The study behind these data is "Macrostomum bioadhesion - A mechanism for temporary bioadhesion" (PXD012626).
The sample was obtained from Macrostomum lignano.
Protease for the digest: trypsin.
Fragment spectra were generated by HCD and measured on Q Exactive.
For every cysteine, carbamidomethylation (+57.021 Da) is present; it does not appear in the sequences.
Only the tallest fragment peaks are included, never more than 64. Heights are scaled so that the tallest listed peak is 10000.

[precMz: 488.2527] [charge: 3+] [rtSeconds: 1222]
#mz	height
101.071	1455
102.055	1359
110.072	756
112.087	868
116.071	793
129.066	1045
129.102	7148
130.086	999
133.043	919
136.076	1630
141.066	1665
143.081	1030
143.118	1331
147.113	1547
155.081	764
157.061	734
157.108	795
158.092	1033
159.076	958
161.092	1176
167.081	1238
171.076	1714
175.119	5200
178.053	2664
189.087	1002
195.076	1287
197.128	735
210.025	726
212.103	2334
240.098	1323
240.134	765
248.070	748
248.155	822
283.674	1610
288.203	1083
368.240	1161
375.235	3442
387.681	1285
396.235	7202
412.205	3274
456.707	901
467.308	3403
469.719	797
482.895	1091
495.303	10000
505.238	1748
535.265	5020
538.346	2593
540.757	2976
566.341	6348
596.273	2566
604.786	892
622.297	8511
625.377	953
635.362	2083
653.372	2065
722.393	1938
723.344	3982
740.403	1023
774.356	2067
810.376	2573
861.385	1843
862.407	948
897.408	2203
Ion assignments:
mz,ion
175.119,y1
288.203,y2
375.235,y3
535.265,y4
622.297,y5
723.344,y6
810.376,y7
897.408,y8
396.235,b4
495.303,b5
248.155,b5²⁺
566.341,b6
283.674,b6²⁺
653.372,b7
740.403,b8
157.108,y1-H2O
158.092,y1-NH3
635.362,b7-H2O
722.393,b8-H2O
368.240,a4
467.308,a5
538.346,a6
625.377,a7
141.066,int(AS-H2O)
143.081,int(AA)
159.076,int(AS)
161.092,int(ST-CO)
171.076,int(ST-H2O)
189.087,int(ST)
240.134,int(PAA)
248.070,int(SC)
112.087,immonium R-NH3
133.043,immonium C(cam)
Candidate: RPAAVASSTSCSLR (0.99)
Chemical formula: C58H103N21O21S
Matched intensity: 63%
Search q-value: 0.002
Measured neutral mass: 1461.736 Da
Termini: one end was not made by the enzyme
Order not shown by the fragments: R1-A4